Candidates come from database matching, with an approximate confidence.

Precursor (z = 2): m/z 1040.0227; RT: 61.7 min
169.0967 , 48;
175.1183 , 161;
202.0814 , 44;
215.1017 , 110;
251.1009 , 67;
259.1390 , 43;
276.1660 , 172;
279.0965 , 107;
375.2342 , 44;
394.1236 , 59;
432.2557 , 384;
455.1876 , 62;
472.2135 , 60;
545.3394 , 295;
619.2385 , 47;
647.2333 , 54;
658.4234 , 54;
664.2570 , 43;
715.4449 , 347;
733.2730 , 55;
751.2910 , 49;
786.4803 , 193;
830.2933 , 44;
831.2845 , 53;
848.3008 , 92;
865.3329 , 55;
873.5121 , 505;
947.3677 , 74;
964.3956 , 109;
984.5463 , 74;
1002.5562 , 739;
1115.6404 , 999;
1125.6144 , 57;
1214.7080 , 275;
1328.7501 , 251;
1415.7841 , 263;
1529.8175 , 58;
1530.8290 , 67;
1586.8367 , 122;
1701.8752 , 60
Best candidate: VDYDGNSNVIESAGILGVTR (99%)
PTMs: none; Elemental formula: C88H143N25O33; Matched intensity: 94%; Cleavages seen: 18 of 19; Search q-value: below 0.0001; From protein: NAD(P)-binding domain-containing protein (PHATRDRAFT_26382, B7FVE3); Protein positions: 127-146
Assignments:
175.1183	y1
276.1660	y2
375.2342	y3
432.2557	y4
545.3394	y5
658.4234	y6
715.4449	y7
786.4803	y8
873.5121	y9
1002.5562	y10
1115.6404	y11
1214.7080	y12
1328.7501	y13
1415.7841	y14
1529.8175	y15
1586.8367	y16
1701.8752	y17
215.1017	b2
664.2570	b6
751.2910	b7
865.3329	b8
964.3956	b9
259.1390	y2-NH3
984.5463	y10-H2O
647.2333	b6-NH3
733.2730	b7-H2O
848.3008	b8-NH3
947.3677	b9-NH3
202.0814	internal-NS
251.1009	internal-DY-CO
279.0965	internal-DY
394.1236	internal-DYD
1530.8290	y15 iso1

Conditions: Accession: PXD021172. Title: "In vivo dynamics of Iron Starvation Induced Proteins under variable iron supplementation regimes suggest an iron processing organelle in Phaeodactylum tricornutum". The sample under study is from Phaeodactylum tricornutum. Protein cleavage by trypsin. The mass spectrometer used for acquisition was Q Exactive Plus.